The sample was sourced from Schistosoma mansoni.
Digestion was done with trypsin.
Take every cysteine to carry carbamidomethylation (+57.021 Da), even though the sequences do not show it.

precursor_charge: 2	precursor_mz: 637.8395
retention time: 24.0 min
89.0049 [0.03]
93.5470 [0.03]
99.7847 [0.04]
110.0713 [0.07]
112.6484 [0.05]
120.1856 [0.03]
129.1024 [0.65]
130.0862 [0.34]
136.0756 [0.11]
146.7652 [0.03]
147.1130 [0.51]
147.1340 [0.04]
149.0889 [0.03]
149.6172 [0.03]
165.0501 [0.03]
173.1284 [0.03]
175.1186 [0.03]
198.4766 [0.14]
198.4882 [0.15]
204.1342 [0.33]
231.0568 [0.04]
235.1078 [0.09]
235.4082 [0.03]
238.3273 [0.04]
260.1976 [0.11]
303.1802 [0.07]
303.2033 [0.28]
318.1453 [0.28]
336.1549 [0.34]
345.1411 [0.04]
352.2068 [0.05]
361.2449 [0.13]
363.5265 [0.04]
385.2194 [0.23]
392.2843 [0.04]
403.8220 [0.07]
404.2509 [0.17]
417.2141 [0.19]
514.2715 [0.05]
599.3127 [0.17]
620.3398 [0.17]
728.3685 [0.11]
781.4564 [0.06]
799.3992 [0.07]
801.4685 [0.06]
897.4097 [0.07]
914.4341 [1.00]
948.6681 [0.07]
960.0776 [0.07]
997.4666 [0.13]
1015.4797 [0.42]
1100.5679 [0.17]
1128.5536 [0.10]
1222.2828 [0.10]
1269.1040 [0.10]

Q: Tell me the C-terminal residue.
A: Lysine [K].

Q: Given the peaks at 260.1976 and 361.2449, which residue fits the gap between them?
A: The gap is 101.0473, which matches threonine (T), residue mass 101.0477.

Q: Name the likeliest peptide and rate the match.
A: RLDQTNADTLK (almost certain, 99%)

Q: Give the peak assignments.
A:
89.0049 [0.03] unassigned
93.5470 [0.03] unassigned
99.7847 [0.04] unassigned
110.0713 [0.07] unassigned
112.6484 [0.05] unassigned
120.1856 [0.03] unassigned
129.1024 [0.65] y1-H2O+
130.0862 [0.34] y1-NH3+
136.0756 [0.11] unassigned
146.7652 [0.03] unassigned
147.1130 [0.51] y1+
147.1340 [0.04] unassigned
149.0889 [0.03] unassigned
149.6172 [0.03] unassigned
165.0501 [0.03] unassigned
173.1284 [0.03] unassigned
175.1186 [0.03] unassigned
198.4766 [0.14] unassigned
198.4882 [0.15] unassigned
204.1342 [0.33] unassigned
231.0568 [0.04] unassigned
235.1078 [0.09] unassigned
235.4082 [0.03] unassigned
238.3273 [0.04] unassigned
260.1976 [0.11] y2+
303.1802 [0.07] unassigned
303.2033 [0.28] unassigned
318.1453 [0.28] unassigned
336.1549 [0.34] unassigned
345.1411 [0.04] internal DQT
352.2068 [0.05] unassigned
361.2449 [0.13] y3+
363.5265 [0.04] unassigned
385.2194 [0.23] b3+
392.2843 [0.04] unassigned
403.8220 [0.07] unassigned
404.2509 [0.17] unassigned
417.2141 [0.19] unassigned
514.2715 [0.05] unassigned
599.3127 [0.17] unassigned
620.3398 [0.17] unassigned
728.3685 [0.11] b6+
781.4564 [0.06] unassigned
799.3992 [0.07] b7+
801.4685 [0.06] unassigned
897.4097 [0.07] b8-NH3+
914.4341 [1.00] b8+
948.6681 [0.07] unassigned
960.0776 [0.07] unassigned
997.4666 [0.13] b9-H2O+
1015.4797 [0.42] b9+
1100.5679 [0.17] y10-H2O+
1128.5536 [0.10] b10+
1222.2828 [0.10] unassigned
1269.1040 [0.10] unassigned

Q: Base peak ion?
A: The signal at m/z 914.4341 corresponds to b8+, namely the first 8 residues (RLDQTNAD), charge 1+.

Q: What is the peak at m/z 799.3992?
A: m/z 799.3992 is labelled b7+, which refers to the first 7 residues (RLDQTNA), charge 1+.